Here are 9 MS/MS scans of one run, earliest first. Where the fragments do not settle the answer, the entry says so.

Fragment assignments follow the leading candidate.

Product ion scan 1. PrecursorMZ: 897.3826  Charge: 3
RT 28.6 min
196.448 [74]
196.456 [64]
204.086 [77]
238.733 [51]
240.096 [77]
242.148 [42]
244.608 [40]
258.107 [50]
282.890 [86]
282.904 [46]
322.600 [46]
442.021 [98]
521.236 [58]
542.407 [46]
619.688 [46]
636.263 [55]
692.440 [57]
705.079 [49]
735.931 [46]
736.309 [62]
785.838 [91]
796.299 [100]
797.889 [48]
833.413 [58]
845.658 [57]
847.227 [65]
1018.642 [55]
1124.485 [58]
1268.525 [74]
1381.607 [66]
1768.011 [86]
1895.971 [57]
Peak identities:
796.299  y6
240.096  b2-H2O
1381.607  b12
521.236  y4
636.263  y5
258.107  b2
Sequence: QEAPKEETPQQDDNNAVC[+57.0215]DDC[+57.0215]VK (prob. 60%)

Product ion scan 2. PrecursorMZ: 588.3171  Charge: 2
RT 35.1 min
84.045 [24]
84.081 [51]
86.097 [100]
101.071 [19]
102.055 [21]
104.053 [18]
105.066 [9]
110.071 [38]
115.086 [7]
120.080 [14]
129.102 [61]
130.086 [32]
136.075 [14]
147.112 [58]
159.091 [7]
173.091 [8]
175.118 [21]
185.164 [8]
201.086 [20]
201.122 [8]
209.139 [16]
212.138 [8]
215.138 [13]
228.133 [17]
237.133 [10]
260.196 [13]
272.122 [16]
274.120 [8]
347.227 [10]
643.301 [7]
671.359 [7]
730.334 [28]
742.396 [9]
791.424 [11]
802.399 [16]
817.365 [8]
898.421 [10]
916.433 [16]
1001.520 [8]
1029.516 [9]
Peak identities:
86.097  Imm-L/I
129.102  y1-H2O
147.112  y1
84.081  Imm-K-NH3
130.086  y1-NH3
730.334  b6
84.045  Imm-E-H2O
102.055  Imm-E
916.433  b8
260.196  y2
898.421  b8-H2O
347.227  y3
1029.516  b9
1001.520  a9
643.301  b5
Sequence: RDIEESVSLK (prob. 99%)

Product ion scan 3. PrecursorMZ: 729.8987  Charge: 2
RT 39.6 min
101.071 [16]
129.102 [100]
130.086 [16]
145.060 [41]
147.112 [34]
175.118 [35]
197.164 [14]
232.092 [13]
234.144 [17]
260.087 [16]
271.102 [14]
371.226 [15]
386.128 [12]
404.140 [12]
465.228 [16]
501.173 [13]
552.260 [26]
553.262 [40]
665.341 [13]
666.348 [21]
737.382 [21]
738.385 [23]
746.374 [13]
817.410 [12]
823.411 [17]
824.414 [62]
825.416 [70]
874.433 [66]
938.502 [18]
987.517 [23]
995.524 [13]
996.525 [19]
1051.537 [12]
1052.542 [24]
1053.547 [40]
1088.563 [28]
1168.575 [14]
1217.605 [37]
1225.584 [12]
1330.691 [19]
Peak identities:
874.433  y8
1217.605  y11
175.118  y1
1088.563  y10
987.517  y9
1330.691  y12
101.071  Imm-Q
371.226  b3
746.374  y6
817.410  y7
Sequence: KIETIGALQESNR (prob. 99%)

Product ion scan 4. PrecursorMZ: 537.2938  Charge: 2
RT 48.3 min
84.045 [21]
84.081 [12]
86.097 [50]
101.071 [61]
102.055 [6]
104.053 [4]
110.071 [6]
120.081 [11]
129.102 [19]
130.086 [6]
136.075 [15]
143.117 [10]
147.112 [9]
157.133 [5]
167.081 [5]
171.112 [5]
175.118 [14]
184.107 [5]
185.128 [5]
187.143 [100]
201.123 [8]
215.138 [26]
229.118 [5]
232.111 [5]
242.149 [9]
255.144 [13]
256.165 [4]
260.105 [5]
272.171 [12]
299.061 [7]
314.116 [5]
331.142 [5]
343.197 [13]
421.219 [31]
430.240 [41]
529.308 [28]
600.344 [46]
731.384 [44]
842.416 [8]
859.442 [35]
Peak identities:
187.143  a2
101.071  Imm-Q
86.097  Imm-L/I
600.344  y6
430.240  y4
859.442  y8
421.219  y8-H2O(2+)
529.308  y5
215.138  b2
84.045  Imm-Q-NH3
175.118  y1
255.144  y2-NH3
343.197  b3
272.171  y2
143.117  internal-AV-CO
242.149  internal-LQ
842.416  y8-NH3
260.105  internal-QM
232.111  internal-QM-CO
331.142  internal-QMA
171.112  internal-AV
104.053  Imm-M
Sequence: TLQMAVSAPR (prob. 99%)

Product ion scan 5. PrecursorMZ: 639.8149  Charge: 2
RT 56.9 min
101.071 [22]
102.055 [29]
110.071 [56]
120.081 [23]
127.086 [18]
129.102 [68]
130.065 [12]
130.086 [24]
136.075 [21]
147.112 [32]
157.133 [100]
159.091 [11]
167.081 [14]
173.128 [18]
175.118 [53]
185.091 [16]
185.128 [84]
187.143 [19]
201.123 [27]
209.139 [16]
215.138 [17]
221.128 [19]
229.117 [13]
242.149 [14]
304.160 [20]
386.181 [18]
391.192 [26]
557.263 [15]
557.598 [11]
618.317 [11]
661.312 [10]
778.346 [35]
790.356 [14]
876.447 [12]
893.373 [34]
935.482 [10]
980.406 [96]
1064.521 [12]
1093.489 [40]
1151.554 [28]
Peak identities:
157.133  a2
980.406  y8
185.128  b2
175.118  y1
1093.489  y9
778.346  y6
893.373  y7
102.055  Imm-E
201.123  internal-LS
391.192  y3
304.160  y2
173.128  internal-LS-CO
618.317  y5
Sequence: ALLSDC[+57.0215]NLSER selected as M+1 (prob. 90%)

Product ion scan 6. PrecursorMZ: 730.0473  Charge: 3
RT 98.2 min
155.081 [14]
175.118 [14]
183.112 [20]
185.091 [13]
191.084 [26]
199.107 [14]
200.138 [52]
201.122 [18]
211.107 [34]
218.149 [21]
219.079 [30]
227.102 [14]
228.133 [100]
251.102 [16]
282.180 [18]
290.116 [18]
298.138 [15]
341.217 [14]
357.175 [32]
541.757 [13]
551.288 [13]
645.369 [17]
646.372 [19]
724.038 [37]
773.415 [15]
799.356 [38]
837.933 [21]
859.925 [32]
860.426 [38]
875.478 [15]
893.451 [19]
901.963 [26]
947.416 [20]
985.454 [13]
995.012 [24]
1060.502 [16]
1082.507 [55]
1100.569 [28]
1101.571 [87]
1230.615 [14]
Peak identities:
200.138  y2-H2O
724.038  parent-H2O(3+)
901.963  y16(2+)
995.012  y18(2+)
218.149  y2
837.933  y15(2+)
893.451  y16-NH3(2+)
201.122  y2-NH3
773.415  y14(2+)
Sequence: QASVQELQSLRDSLSQAEAK (prob. 90%)

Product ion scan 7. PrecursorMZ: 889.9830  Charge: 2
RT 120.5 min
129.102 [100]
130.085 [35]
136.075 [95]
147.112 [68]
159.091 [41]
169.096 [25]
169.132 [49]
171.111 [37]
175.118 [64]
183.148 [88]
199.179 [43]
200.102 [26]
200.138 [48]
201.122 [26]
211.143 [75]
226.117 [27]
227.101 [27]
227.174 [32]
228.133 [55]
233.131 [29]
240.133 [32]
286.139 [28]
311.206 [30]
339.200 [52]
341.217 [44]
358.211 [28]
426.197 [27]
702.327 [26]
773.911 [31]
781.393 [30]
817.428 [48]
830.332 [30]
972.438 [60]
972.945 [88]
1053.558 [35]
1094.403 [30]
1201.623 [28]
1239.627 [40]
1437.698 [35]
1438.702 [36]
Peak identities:
175.118  y1
817.428  y8
199.179  a2
1239.627  y12
1053.558  y10
227.174  b2
Sequence: LIEALADHVIVAAAC[+57.0215]GR (prob. 90%)

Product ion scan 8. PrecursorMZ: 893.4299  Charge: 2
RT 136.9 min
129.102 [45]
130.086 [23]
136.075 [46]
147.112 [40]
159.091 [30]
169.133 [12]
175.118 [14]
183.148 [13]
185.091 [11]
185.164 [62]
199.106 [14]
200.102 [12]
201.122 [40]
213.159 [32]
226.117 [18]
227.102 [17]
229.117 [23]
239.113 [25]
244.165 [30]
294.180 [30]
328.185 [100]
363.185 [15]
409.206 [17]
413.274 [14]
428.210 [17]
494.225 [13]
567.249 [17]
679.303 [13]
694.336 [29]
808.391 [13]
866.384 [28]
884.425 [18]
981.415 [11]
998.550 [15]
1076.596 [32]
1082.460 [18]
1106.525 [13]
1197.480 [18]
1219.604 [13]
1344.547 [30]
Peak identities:
129.102  y1-H2O
147.112  y1
159.091  Imm-W
239.113  b2
130.086  y1-NH3
884.425  parent-H2O(2+)
567.249  b5
363.185  y3
679.303  y6
494.225  y4
808.391  b7
1106.525  y9
1219.604  y10
Sequence: HTDNVIQWLNAMSEK (prob. 99%)

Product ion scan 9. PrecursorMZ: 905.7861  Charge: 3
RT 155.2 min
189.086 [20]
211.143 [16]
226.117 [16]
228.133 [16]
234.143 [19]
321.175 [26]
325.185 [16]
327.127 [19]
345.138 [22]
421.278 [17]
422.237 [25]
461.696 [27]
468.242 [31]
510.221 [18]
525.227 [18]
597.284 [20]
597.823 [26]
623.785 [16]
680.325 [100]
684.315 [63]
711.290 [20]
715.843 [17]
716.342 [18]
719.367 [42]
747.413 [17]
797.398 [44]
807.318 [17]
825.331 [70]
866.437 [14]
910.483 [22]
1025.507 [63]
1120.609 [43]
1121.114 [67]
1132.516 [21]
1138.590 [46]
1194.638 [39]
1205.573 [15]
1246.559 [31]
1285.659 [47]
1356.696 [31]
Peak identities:
825.331  b9
684.315  y6
1025.507  y9
1285.659  y11
1138.590  y10
797.398  y7
468.242  y4
1356.696  y12
1246.559  b13
321.175  y3
422.237  internal-PPLN
910.483  y8
1132.516  b12
711.290  b7
597.284  y5
234.143  y2
525.227  b5
807.318  b9-H2O
226.117  internal-PQ
228.133  internal-LN
211.143  internal-PL
325.185  internal-PLN
Sequence: DPSPQGEGGPPLNLAFLDILSEFSSK (prob. 95%)

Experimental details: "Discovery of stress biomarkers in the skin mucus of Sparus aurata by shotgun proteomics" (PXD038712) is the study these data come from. The sample comes from Sparus aurata. Conditions of this sample: material: skin mucus; treatment: hypoxia. Proteins were digested with trypsin. Instrument = Q Exactive.